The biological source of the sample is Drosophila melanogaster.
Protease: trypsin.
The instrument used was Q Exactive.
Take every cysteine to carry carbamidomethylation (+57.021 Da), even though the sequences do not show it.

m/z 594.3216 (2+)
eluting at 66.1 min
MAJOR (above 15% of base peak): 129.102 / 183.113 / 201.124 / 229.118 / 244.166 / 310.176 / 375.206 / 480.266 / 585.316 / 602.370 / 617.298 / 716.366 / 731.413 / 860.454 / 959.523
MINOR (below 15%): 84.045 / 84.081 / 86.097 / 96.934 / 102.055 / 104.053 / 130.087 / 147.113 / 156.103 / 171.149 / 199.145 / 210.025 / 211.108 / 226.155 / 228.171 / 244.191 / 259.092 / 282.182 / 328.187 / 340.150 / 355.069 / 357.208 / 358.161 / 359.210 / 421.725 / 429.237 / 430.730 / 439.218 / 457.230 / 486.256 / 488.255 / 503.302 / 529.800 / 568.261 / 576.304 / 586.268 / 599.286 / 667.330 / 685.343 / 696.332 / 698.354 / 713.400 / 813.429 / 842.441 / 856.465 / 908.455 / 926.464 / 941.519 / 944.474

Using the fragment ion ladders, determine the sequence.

Neutral mass 1186.629 Da (precursor m/z 594.3216, 2+).

y ladder as read from the C-terminus, with water plus a proton (19.018) as the base:
y1 147.113: +128.095 = K
y2 244.166: +97.053 = P
y3 375.206: +131.040 = M
y4 503.302: +128.096 = K
y5 602.370: +99.068 = V
y6 731.413: +129.043 = E
y7 860.454: +129.041 = E
y8 959.523: +99.069 = V
Remainder from the last y ion to MH+: 228.11 = a gap, perhaps D + L/I, or E + V, or M + P

b ions in order from the N-terminus, measured from a proton (1.007):
b2 229.118: +228.111 = a gap, perhaps D + L/I, or E + V, or M + P
b3 328.187: +99.069 = V
b4 457.230: +129.043 = E
b5 586.268: +129.038 = E
b6 685.343: +99.075 = V
b7 813.429: +128.086 = K
b8 944.474: +131.045 = M
End of the b ladder to MH+ - H2O: 225.15 = a gap, perhaps K + P

The steps fix [228.111 Da]VEEVKMPK, where a mass stands for residues that they leave open.

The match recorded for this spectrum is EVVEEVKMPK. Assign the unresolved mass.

228.111 = EV (calculated 228.111)
Calculated mass 1186.627 Da; observed 1186.629 Da.

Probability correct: 0.99
Peak labels:
immonium E-H2O 84.05
immonium K-NH3 84.08
a1 102.06
immonium M 104.05
y1-H2O 129.10
y1-NH3 130.09
y1 147.11
internal-VV-CO 171.15
internal-VV 199.15
a2 201.12
b2-H2O 211.11
y2-H2O 226.16
internal-VK 228.17
b2 229.12
y2 244.17
internal-EE 259.09
b3-H2O 310.18
b3 328.19
internal-VEE-H2O 340.15
y6-H2O^2+ 357.21
internal-VEE 358.16
internal-VKM 359.21
y3 375.21
y7-H2O^2+ 421.73
a4 429.24
y7^2+ 430.73
b4-H2O 439.22
b4 457.23
y8^2+ 480.27
internal-EEVK 486.26
internal-EVKM 488.26
y4 503.30
y9^2+ 529.80
b5-H2O 568.26
p-H2O^2+ 585.32
b5 586.27
y5 602.37
b6-H2O 667.33
b6 685.34
y6-H2O 713.40
y6 731.41
b7 813.43
y7-H2O 842.44
y7 860.45
b8-H2O 926.46
y8-H2O 941.52
b8 944.47
y8 959.52